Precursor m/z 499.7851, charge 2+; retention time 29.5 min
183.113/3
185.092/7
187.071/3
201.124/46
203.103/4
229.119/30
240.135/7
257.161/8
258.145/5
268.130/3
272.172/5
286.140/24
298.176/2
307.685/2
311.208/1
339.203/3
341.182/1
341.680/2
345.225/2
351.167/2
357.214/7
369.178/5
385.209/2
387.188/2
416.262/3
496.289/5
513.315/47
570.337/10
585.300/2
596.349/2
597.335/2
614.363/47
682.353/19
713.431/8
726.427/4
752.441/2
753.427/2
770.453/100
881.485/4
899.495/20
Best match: VEGVTPAAVR
ID confidence: very strong
Mods: none; Molecular formula: C43H75N13O14; Precursor error: +0.0 ppm; From protein: UPF0235 protein CT1832 (CT1832, Q8KBF5); Species: Chlorobaculum tepidum; Measured neutral mass: 997.556 Da
Peak labels: y3 = 345.225; y4 = 416.262; y5 = 513.315; y5 2+ = 257.161; y6 = 614.363; y6 2+ = 307.685; y7 = 713.431; y8 = 770.453; y9 = 899.495; b2 = 229.119; b3 = 286.140; b4 = 385.209; y5-NH3 = 496.289; y6-H2O = 596.349; y6-NH3 = 597.335; y8-H2O = 752.441; y8-NH3 = 753.427; y9-H2O = 881.485; b3-H2O = 268.130; a2 = 201.124; a3 = 258.145; a4 = 357.214; int. EG = 187.071; int. PAA = 240.135; int. VTP = 298.176; int. PAAV = 339.203; int. TPAA = 341.182; int. EGVT = 387.188

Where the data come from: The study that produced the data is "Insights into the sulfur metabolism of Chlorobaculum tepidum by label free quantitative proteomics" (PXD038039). Organism(s): Chlorobaculum tepidum TLS. Experimental condition: material: extracellular sulfur globules; time: 40 hours post incubation. Protease for the digest: trypsin. Fragment ions were generated by HCD.